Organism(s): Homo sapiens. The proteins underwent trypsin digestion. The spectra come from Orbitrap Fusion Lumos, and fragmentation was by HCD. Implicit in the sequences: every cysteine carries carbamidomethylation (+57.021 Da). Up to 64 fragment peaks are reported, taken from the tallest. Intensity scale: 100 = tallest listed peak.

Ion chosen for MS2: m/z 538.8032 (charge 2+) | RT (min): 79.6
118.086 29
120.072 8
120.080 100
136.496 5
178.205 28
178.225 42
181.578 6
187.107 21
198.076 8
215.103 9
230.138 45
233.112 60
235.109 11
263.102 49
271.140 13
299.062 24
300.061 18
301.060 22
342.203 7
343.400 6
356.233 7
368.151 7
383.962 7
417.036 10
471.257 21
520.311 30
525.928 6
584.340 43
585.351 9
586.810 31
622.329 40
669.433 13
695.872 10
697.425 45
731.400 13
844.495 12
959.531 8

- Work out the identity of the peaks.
  118.086 [y1]; 233.112 [y2]; 356.233 [b2]; 471.257 [b3]; 584.340 [b4]; 697.425 [b5]; 844.495 [b6]; 959.531 [b7]; 215.103 [y2-H2O]; 669.433 [a5]; 235.109 [int FD-CO]; 263.102 [int FD]; 342.203 [int DII]; 120.080 [imm(F)]

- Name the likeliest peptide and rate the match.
  LK(+114.04)DIIFDV
Conf.: 0.99